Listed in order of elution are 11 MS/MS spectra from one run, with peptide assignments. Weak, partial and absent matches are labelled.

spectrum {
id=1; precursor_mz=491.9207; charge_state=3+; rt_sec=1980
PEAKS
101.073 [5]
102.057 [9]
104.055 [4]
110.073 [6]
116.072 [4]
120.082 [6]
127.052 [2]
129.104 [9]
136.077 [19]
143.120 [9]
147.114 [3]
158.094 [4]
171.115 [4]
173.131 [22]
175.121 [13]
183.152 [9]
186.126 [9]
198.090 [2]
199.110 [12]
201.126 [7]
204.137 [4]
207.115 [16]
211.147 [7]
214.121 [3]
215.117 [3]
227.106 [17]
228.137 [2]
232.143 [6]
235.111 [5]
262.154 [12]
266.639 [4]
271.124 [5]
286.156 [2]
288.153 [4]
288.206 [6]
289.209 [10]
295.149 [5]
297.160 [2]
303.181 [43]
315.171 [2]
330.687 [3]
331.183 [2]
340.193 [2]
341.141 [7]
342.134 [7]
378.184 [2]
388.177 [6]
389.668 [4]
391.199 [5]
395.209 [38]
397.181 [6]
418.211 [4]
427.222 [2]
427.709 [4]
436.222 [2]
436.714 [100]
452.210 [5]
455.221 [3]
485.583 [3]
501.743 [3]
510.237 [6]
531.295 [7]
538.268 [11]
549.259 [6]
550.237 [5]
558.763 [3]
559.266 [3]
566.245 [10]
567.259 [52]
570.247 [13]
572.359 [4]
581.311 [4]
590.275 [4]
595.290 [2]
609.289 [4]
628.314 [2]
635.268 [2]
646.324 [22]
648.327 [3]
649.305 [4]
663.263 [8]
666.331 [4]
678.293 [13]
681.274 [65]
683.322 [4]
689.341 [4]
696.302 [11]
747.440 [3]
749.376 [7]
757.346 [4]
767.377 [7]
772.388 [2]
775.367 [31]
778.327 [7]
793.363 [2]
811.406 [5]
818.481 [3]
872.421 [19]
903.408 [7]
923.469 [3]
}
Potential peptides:
  QNVAHGVTQFESR at M+1 [0.95]
Molecular formula: C62H97N21O21 | Calculated mass: 1471.7168 Da | Intensity explained: 17%
Explained peaks: 101.073 (a1), 102.057 (Imm-E), 110.073 (Imm-H), 120.082 (Imm-F), 158.094 (y1-17), 175.121 (y1), 215.117 (a2), 262.154 (y2), 266.639 (b5-18^2+), 295.149 (b6-18^2+), 391.199 (y3), 395.209 (b4-18), 485.583 (precursor-18^3+), 538.268 (y4), 590.275 (b6-17), 649.305 (y5-17), 666.331 (y5), 689.341 (b7-17), 767.377 (y6), 923.469 (y8)

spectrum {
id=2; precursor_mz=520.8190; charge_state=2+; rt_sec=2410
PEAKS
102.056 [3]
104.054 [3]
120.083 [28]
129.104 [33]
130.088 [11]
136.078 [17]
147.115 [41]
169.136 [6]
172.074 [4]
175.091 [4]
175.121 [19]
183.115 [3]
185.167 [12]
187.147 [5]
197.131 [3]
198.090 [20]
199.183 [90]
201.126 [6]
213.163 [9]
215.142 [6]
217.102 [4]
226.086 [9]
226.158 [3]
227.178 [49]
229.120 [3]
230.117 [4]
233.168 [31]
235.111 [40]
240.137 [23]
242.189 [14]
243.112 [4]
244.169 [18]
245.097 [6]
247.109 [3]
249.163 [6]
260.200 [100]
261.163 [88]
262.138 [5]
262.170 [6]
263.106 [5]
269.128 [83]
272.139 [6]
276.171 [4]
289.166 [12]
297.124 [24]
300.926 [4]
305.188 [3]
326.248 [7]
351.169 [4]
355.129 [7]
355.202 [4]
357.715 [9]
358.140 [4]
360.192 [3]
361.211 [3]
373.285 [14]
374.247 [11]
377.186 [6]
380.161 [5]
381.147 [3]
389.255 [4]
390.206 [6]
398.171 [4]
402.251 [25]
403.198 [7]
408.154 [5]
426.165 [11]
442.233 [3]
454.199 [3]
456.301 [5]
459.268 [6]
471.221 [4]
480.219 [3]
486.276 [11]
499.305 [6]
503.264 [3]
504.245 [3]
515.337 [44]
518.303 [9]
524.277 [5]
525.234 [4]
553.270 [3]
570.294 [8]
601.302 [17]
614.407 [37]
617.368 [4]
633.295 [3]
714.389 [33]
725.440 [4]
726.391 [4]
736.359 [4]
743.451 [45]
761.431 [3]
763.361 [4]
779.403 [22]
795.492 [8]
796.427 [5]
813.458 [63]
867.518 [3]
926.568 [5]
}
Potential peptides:
  IIVLDNQPK at M+1 [0.99]
Molecular formula: C47H82N12O14 | Calculated mass: 1038.6073 Da | Intensity explained: 28%
Explained peaks: 129.104 (y1-18), 130.088 (y1-17), 147.115 (y1), 199.183 (a2), 226.158 (y2-18), 227.178 (b2), 244.169 (y2), 326.248 (b3), 355.202 (y3-17), 358.140 (int. DNQ), 442.233 (int. VLDN), 486.276 (y4), 601.302 (y5), 714.389 (y6), 796.427 (y7-17), 813.458 (y7)

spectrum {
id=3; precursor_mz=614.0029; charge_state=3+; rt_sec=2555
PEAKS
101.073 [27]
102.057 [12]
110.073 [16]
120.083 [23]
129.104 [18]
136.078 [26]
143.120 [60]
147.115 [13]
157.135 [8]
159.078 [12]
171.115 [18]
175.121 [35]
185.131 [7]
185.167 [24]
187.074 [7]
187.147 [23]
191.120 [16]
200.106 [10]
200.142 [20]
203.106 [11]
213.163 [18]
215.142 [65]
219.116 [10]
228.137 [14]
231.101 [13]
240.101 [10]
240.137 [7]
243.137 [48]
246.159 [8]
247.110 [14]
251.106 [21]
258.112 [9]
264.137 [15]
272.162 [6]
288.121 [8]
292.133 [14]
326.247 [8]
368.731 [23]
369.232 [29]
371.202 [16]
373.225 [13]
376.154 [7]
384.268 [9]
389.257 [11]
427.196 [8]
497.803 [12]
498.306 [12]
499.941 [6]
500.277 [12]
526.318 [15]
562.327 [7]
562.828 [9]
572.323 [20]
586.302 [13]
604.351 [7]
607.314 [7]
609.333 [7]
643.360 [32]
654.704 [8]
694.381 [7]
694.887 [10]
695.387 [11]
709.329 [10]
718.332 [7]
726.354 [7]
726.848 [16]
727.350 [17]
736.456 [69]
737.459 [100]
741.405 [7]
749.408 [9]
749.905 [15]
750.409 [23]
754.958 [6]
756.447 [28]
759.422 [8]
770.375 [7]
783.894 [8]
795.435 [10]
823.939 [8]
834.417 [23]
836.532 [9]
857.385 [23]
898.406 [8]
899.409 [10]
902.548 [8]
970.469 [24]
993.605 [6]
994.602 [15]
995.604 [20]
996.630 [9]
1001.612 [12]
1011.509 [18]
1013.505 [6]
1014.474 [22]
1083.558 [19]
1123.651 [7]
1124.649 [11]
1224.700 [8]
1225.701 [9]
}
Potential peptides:
  ELNRDNDLIIAAQPTR at M+1 [0.98]
Molecular formula: C77H131N25O27 | Calculated mass: 1837.9646 Da | Intensity explained: 22%
Explained peaks: 101.073 (Imm-Q), 102.057 (a1), 175.121 (y1), 215.142 (a2), 243.137 (b2), 373.225 (y3), 572.323 (y5), 643.360 (y6), 756.447 (y7), 823.939 (b15-18^2+), 857.385 (b7), 970.469 (b8), 1083.558 (b9)

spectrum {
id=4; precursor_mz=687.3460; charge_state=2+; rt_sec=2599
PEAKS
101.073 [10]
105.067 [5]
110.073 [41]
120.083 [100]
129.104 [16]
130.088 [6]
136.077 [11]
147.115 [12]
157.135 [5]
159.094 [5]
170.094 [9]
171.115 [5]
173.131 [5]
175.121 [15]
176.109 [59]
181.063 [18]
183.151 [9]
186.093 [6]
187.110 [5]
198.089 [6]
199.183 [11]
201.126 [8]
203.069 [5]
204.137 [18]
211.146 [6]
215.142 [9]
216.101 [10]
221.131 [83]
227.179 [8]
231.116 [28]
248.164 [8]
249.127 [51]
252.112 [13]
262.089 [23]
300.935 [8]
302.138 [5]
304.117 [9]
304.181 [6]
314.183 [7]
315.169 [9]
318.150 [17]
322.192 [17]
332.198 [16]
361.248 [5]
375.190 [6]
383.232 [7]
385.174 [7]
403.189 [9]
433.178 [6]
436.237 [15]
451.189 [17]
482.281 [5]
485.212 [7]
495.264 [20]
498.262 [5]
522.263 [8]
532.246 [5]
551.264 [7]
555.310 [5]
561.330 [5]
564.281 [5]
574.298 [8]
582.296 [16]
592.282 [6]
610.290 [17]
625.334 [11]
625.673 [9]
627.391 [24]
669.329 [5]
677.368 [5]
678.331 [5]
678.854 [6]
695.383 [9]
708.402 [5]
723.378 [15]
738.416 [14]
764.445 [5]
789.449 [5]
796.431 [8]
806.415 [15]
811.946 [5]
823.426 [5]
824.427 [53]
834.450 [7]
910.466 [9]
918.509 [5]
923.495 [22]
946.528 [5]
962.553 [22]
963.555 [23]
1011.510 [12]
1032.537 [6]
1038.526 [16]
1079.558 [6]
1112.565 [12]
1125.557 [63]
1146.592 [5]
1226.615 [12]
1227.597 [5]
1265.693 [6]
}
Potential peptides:
  FTSDVTLS(+27.99)YQGK [0.80]
  FTSDVT(+27.99)LSYQGK [0.10]
The fragments leave the site open.
Explained peaks (top candidate): 101.073 (Imm-Q), 120.083 (Imm-F), 129.104 (y1-18), 130.088 (y1-17), 136.077 (Imm-Y), 147.115 (y1), 173.131 (int. VT-28), 187.110 (y2-17), 201.126 (int. VT), 203.069 (int. SD), 204.137 (y2), 215.142 (int. TL), 221.131 (a2), 231.116 (b2-18), 249.127 (b2), 302.138 (int. SDV), 304.117 (int. TSD), 315.169 (y3-17), 318.150 (b3-18), 332.198 (y3), 403.189 (int. TSDV), 433.178 (b4-18), 451.189 (b4), 495.264 (y4), 532.246 (b5-18), 592.282 (y5-18), 610.290 (y5), 678.331 (precursor-18^2+), 723.378 (y6), 806.415 (y7-18), 824.427 (y7), 923.495 (y8), 1038.526 (y9), 1125.557 (y10), 1226.615 (y11)

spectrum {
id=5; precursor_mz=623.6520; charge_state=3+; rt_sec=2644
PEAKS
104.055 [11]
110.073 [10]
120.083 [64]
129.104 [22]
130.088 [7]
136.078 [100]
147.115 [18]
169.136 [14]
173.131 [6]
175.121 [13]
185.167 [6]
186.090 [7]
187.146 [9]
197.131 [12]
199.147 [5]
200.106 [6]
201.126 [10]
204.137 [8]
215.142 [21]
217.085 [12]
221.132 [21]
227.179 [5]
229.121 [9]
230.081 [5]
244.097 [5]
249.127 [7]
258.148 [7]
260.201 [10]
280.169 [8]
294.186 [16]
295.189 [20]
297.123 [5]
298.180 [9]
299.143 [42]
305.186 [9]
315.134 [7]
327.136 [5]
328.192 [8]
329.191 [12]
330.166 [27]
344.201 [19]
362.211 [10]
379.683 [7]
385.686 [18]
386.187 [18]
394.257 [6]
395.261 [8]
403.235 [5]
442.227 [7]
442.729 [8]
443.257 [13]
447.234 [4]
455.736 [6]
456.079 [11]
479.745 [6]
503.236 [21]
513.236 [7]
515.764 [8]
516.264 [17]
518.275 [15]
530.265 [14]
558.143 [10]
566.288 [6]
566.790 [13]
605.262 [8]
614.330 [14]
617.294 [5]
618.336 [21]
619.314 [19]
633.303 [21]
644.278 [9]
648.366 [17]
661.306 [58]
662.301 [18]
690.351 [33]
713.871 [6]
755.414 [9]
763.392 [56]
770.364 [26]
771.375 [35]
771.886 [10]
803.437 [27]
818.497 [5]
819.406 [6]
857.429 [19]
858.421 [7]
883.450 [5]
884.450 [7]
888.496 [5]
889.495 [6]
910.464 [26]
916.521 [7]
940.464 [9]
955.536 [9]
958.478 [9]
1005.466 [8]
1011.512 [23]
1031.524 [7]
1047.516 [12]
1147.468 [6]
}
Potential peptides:
  KASENMPVTFN(+0.98)GTTELK at M+1 [0.90]
Molecular formula: C80H130N20O29S | Calculated mass: 1866.9033 Da | Intensity explained: 29%
Explained peaks: 104.055 (Imm-M), 120.083 (Imm-F), 129.104 (y1-18), 130.088 (y1-17), 147.115 (y1), 260.201 (y2), 280.169 (int. PVT-18), 298.180 (int. PVT), 379.683 (b7^2+), 455.736 (y8^2+), 479.745 (b9^2+), 513.236 (b5-17), 530.265 (b5), 644.278 (b6-17), 648.366 (y6), 661.306 (b6), 763.392 (y7), 857.429 (b8), 910.464 (y8), 940.464 (b9-18), 958.478 (b9), 1011.512 (y9)

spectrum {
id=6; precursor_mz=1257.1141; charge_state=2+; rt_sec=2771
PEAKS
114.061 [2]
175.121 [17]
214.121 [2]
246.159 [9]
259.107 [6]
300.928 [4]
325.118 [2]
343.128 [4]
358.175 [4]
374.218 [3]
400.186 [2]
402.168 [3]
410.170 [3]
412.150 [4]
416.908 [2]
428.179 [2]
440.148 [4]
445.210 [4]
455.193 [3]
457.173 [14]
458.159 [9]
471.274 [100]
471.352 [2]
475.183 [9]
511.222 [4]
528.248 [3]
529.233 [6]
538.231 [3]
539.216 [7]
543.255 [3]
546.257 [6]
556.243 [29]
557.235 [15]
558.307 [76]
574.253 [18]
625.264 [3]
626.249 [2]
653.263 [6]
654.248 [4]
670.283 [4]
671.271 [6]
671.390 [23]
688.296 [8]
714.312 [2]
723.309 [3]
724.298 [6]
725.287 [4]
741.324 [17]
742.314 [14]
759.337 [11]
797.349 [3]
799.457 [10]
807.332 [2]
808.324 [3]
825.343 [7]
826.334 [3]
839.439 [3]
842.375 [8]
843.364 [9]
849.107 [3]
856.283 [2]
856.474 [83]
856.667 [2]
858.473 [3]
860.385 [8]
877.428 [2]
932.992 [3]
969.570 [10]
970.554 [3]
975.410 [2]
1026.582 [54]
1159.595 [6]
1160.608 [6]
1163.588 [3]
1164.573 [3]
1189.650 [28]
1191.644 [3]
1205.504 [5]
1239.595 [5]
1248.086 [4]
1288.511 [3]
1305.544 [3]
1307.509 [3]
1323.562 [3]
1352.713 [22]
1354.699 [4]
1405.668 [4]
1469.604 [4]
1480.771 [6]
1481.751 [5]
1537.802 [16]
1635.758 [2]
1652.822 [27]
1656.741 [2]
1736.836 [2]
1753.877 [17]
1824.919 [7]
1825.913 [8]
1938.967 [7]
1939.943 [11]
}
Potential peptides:
  ESSGNVNATN(+0.98)GQYYGIGQLSPQAR at M+1 [0.90]
Molecular formula: C105H162N32O40 | Calculated mass: 2511.1626 Da | Intensity explained: 80%
Explained peaks: 175.121 (y1), 214.121 (int. NV), 246.159 (y2), 259.107 (int. SGN), 343.128 (b4-18), 358.175 (int. SGNV), 374.218 (y3), 402.168 (int. NATN(+0.98)), 457.173 (b5-18), 458.159 (b5-17), 471.274 (y4), 475.183 (b5), 546.257 (a6), 556.243 (b6-18), 557.235 (b6-17), 558.307 (y5), 574.253 (b6), 670.283 (b7-18), 671.271 (b7-17), 671.390 (y6), 688.296 (b7), 741.324 (b8-18), 742.314 (b8-17), 759.337 (b8), 799.457 (y7), 839.439 (y8-17), 842.375 (b9-18), 843.364 (b9-17), 856.474 (y8), 860.385 (b9), 969.570 (y9), 975.410 (b10), 1026.582 (y10), 1189.650 (y11), 1248.086 (precursor-17^2+), 1305.544 (b13-18), 1323.562 (b13), 1352.713 (y12), 1469.604 (b14-17), 1480.771 (y13), 1537.802 (y14), 1652.822 (y15), 1656.741 (b16), 1736.836 (y16-17), 1753.877 (y16), 1824.919 (y17), 1825.913 (y17 isotope), 1938.967 (y18)

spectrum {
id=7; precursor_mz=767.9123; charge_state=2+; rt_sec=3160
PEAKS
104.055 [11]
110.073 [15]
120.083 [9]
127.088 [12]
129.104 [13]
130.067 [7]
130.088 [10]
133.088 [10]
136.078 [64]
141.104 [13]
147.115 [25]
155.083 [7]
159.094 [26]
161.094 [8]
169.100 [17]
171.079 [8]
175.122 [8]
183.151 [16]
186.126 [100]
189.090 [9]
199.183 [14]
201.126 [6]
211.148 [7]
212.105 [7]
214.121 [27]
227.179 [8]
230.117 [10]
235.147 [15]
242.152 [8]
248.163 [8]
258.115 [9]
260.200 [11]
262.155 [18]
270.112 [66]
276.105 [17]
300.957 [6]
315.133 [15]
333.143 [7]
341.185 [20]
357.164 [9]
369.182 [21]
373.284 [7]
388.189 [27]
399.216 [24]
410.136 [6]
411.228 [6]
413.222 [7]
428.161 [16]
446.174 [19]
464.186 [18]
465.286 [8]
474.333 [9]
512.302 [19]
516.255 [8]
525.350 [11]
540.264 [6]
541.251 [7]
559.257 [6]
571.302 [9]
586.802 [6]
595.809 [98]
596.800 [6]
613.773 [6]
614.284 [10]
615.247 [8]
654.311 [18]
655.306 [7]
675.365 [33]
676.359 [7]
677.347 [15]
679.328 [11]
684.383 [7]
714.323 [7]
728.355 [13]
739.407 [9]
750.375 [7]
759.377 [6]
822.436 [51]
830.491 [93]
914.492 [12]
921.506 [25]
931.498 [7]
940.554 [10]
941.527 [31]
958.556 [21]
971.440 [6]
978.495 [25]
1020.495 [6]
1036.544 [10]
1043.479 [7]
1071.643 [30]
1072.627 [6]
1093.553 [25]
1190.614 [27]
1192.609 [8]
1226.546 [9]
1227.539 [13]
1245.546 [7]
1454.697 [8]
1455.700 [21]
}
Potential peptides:
  STSGMIQPMQTLIK [0.99]
Molecular formula: C65H115N17O21S2 | Calculated mass: 1533.7895 Da | Precursor mass error: +13.4 ppm | Intensity explained: 24% | Cleavage: one end was not made by the enzyme
Explained peaks: 104.055 (Imm-M), 129.104 (y1-18), 130.088 (y1-17), 147.115 (y1), 161.094 (a2), 171.079 (b2-18), 189.090 (b2), 258.115 (b3-18), 260.200 (y2), 276.105 (int. SGM), 315.133 (b4-18), 333.143 (b4), 357.164 (int. QPM), 373.284 (y3), 446.174 (b5-18), 464.186 (b5), 474.333 (y4), 559.257 (b6-18), 684.383 (int. PMQTLI), 830.491 (y7), 941.527 (y8-17), 958.556 (y8), 1043.479 (b10-18), 1071.643 (y9)

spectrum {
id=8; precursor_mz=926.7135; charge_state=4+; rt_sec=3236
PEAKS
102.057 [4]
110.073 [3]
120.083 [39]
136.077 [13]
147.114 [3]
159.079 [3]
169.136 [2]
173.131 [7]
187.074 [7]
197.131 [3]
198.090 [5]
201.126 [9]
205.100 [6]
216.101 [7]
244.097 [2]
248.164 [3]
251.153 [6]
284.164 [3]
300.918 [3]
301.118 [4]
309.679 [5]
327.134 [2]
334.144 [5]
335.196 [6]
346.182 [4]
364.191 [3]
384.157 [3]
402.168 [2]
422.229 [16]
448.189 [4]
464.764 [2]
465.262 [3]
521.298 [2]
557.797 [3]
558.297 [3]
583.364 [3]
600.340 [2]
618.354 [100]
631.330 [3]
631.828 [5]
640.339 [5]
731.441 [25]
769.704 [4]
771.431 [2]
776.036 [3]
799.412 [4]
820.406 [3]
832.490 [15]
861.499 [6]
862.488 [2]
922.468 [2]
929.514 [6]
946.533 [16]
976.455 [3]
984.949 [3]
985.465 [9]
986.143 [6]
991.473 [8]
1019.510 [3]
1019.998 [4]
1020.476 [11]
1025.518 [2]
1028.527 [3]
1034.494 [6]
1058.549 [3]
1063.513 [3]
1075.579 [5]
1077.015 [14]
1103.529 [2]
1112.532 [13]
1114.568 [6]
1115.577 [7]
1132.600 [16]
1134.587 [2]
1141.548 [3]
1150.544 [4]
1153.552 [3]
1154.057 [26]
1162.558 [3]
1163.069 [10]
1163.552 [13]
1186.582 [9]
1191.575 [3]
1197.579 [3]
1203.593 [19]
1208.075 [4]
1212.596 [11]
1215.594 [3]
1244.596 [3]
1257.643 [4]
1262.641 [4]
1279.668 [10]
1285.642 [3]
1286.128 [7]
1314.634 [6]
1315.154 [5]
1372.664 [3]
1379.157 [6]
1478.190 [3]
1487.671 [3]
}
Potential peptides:
  ISYINAHGTATGAN(+0.98)DSGEAHAIATVFGENTLPVSSTK at M+1 [0.90]
Molecular formula: C159H248N44O58 | Calculated mass: 3701.7809 Da | Intensity explained: 78%
Explained peaks: 102.057 (Imm-E), 110.073 (Imm-H), 120.083 (Imm-F), 136.077 (Imm-Y), 147.114 (y1), 159.079 (int. GT), 169.136 (int. PV-28), 173.131 (a2), 187.074 (int. AN(+0.98)), 197.131 (int. PV), 198.090 (int. NT-18), 201.126 (b2), 205.100 (int. FG), 216.101 (int. NT), 244.097 (int. EN), 248.164 (y2), 284.164 (int. PVS), 301.118 (int. GEN), 309.679 (y6^2+), 334.144 (int. FGE), 335.196 (y3), 346.182 (b3-18), 364.191 (b3), 402.168 (int. GENT), 422.229 (y4), 448.189 (int. FGEN), 464.764 (y9-18^2+), 465.262 (y9-17^2+), 521.298 (y5), 557.797 (y11-18^2+), 558.297 (y11-17^2+), 600.340 (y6-18), 618.354 (y6), 631.330 (y12-18^2+), 631.828 (y12-17^2+), 640.339 (y12^2+), 731.441 (y7), 799.412 (b7), 832.490 (y8), 929.514 (y9-17), 946.533 (y9), 984.949 (b20^2+), 991.473 (b30^3+), 1020.476 (b21^2+), 1028.527 (b10), 1058.549 (y10-17), 1075.579 (y10), 1077.015 (b22^2+), 1103.529 (b23-18^2+), 1112.532 (b23^2+), 1115.577 (y11-17), 1132.600 (y11), 1154.057 (b24-18^2+), 1203.593 (b25-18^2+), 1212.596 (b25^2+), 1257.643 (b13), 1262.641 (y12-17), 1279.668 (y12), 1286.128 (b26^2+), 1314.634 (b27^2+), 1372.664 (b14), 1379.157 (b28^2+), 1478.190 (b30-17^2+)

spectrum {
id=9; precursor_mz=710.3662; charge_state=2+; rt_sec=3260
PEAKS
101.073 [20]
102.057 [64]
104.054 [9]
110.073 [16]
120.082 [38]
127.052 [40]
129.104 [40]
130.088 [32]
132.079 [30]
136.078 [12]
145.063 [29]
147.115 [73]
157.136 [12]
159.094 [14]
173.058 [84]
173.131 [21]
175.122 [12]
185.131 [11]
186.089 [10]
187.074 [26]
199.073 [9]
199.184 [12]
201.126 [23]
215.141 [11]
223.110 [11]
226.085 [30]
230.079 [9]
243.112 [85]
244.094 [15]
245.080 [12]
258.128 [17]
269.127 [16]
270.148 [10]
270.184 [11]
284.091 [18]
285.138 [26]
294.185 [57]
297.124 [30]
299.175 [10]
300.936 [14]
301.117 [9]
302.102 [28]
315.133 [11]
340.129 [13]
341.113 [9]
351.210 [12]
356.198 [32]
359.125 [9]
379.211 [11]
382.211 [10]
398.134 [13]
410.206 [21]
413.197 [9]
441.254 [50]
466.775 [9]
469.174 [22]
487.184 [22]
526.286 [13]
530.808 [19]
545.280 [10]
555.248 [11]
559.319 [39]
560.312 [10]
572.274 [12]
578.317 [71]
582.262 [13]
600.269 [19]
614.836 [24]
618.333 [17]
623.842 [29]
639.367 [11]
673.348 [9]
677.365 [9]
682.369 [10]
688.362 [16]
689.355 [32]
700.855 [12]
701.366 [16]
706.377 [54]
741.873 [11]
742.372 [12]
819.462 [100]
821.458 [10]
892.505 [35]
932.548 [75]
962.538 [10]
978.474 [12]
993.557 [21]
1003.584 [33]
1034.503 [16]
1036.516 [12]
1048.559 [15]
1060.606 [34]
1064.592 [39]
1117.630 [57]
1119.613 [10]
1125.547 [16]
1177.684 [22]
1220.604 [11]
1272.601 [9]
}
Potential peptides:
  GDEGGALLQHFFK at M+1 [0.99]
Molecular formula: C65H95N17O19 | Calculated mass: 1417.6990 Da | Intensity explained: 64%
Explained peaks: 101.073 (Imm-Q), 102.057 (Imm-E), 110.073 (Imm-H), 120.082 (Imm-F), 129.104 (y1-18), 130.088 (y1-17), 145.063 (a2), 147.115 (y1), 157.136 (int. AL-28), 173.058 (b2), 185.131 (int. AL), 186.089 (int. GGA), 187.074 (int. EG), 226.085 (int. EGG-18), 244.094 (int. EGG), 245.080 (int. DE), 284.091 (b3-18), 285.138 (int. HF), 294.185 (y2), 299.175 (int. GGAL), 302.102 (b3), 315.133 (int. EGGA), 341.113 (b4-18), 359.125 (b4), 379.211 (int. LQH), 398.134 (b5-18), 413.197 (int. QHF), 441.254 (y3), 466.775 (y7^2+), 469.174 (b6-18), 487.184 (b6), 526.286 (int. LQHF), 530.808 (y9^2+), 559.319 (y10^2+), 572.274 (a7), 578.317 (y4), 582.262 (b7-18), 600.269 (b7), 614.836 (y11-18^2+), 623.842 (y11^2+), 689.355 (y5-17), 700.855 (precursor-18^2+), 706.377 (y5), 819.462 (y6), 932.548 (y7), 978.474 (b10), 1003.584 (y8), 1060.606 (y9), 1117.630 (y10), 1125.547 (b11)

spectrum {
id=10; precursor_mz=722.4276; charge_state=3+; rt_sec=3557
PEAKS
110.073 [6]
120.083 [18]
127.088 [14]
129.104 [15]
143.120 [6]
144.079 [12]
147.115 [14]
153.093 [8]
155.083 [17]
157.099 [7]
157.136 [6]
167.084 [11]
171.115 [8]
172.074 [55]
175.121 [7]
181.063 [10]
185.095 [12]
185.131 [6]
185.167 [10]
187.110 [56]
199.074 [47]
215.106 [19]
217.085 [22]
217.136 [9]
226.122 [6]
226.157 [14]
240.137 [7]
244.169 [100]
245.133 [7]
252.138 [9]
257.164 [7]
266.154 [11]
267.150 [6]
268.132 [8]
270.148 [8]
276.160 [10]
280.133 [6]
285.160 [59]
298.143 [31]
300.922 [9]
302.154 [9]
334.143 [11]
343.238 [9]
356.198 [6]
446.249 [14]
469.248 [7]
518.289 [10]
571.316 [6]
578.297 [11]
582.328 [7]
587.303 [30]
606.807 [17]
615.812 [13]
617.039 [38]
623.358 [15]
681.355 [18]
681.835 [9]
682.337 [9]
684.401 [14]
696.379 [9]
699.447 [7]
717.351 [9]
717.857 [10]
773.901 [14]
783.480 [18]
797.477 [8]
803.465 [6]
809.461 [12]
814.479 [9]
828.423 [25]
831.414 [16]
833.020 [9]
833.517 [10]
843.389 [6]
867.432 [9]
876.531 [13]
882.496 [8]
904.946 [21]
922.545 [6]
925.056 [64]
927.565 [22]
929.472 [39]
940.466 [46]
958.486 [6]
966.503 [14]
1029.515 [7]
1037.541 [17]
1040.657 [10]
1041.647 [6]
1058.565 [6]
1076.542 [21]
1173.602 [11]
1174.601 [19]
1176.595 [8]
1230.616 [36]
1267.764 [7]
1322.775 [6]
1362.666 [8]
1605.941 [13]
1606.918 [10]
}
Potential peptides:
  ESVPSVGQLNLILDDKLVPK at M+1 [0.99]
Molecular formula: C97H166N24O31 | Calculated mass: 2163.2151 Da | Intensity explained: 34%
Explained peaks: 129.104 (y1-18), 147.115 (y1), 199.074 (b2-18), 217.085 (b2), 226.157 (y2-18), 244.169 (y2), 285.160 (int. VGQ), 298.143 (b3-18), 343.238 (y3), 356.198 (int. QLN), 469.248 (int. PSVGQ), 617.039 (y17^3+), 699.447 (y6), 783.480 (y14^2+), 814.479 (y7), 833.020 (y15^2+), 833.517 (y15^2+ isotope), 876.531 (y16^2+), 925.056 (y17^2+), 927.565 (y8), 1040.657 (y9), 1267.764 (y11)

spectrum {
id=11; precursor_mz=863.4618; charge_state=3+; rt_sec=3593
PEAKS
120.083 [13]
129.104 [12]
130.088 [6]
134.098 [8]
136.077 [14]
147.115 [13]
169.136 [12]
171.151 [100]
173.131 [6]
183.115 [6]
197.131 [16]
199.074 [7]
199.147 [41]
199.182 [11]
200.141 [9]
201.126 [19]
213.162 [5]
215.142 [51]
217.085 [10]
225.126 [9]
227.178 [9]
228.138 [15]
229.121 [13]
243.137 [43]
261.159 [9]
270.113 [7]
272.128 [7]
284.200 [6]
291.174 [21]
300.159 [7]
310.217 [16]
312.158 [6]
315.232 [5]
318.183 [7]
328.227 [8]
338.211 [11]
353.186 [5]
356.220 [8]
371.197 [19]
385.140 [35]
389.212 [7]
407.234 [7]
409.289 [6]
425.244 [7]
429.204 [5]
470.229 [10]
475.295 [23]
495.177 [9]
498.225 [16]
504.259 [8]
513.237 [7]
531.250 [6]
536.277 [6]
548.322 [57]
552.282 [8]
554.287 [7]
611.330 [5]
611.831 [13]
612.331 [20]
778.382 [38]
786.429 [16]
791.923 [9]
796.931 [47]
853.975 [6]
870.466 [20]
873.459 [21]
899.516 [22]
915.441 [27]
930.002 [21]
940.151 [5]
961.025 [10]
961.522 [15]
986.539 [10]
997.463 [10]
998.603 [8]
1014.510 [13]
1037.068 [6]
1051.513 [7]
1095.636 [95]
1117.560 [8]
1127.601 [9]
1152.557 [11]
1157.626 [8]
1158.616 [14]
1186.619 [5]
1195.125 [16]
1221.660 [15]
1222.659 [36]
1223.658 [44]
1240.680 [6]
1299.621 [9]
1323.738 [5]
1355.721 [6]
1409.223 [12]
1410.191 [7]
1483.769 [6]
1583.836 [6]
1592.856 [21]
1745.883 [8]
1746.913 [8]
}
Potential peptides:
  VVGDGSTIIYVQDLLVHPEYQNK at M+1 [0.99]
Molecular formula: C117H183N29O37 | Calculated mass: 2586.3330 Da | Intensity explained: 36%
Explained peaks: 129.104 (y1-18), 130.088 (y1-17), 136.077 (Imm-Y), 147.115 (y1), 171.151 (a2), 199.147 (b2), 261.159 (y2), 272.128 (int. VGD), 310.217 (int. TII-18), 328.227 (int. TII), 353.186 (b4-18), 371.197 (b4), 552.282 (y4), 612.331 (y10-17^2+), 778.382 (y6), 791.923 (y13^2+), 873.459 (y14^2+), 915.441 (y7), 930.002 (y15^2+), 986.539 (y16^2+), 1014.510 (y8), 1037.068 (y17^2+), 1127.601 (y9), 1186.619 (y21-17^2+), 1195.125 (y21^2+), 1222.659 (y10-18), 1223.658 (y10-17), 1240.680 (y10), 1355.721 (y11), 1483.769 (y12)

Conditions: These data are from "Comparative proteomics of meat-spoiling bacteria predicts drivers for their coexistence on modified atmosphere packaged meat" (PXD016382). Sample details: material: bacterial cells; medium: meat simulation medium; time: exponential growth phase. The protease here was trypsin. Data were collected with HCD fragmentation on Q Exactive HF-X.